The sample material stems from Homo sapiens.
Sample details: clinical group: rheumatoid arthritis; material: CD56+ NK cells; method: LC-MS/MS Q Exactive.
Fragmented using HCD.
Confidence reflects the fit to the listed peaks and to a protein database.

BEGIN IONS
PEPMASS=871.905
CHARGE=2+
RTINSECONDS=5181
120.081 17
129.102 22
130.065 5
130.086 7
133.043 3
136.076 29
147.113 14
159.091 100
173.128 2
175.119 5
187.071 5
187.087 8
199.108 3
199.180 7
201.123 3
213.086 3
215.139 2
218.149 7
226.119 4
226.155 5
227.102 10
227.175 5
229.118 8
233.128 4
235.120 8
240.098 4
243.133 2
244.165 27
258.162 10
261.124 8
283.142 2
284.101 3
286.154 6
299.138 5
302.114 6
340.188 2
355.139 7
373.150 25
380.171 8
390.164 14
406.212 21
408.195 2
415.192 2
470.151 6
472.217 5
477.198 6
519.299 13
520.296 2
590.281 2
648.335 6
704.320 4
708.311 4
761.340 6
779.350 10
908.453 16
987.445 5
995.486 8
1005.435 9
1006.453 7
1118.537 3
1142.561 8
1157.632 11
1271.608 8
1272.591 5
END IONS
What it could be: {"ADWVEFSPYEIGMAK": "confident, 99%"}
PTMs: none
Intensity explained: 66%
Protein match: Cytosolic phospholipase A2 (PLA2G4A, P47712)
Protein positions: 344-358
Taxon: Homo sapiens
Neutral mass: 1741.795 Da
Residues whose order the peaks leave open: A1-D2, P8-Y9, G12-M13
Fragment matches:
- 120.081: immonium F
- 129.102: y1-H2O+
- 130.086: y1-NH3+
- 136.076: immonium Y
- 147.113: y1+
- 159.091: immonium W
- 187.071: b2+
- 201.123: y2-NH3+
- 215.139: int EI-CO
- 218.149: y2+
- 229.118: int VE
- 233.128: int PY-CO
- 243.133: int EI
- 258.162: int WV-CO
- 261.124: int PY
- 286.154: int WV
- 302.114: int DW
- 355.139: b3-H2O+
- 373.150: b3+
- 390.164: int PYE
- 406.212: y4+
- 472.217: b4+
- 477.198: int SPYE
- 519.299: y5+
- 648.335: y6+
- 908.453: y8+
- 995.486: y9+
- 1142.561: y10+
- 1271.608: y11+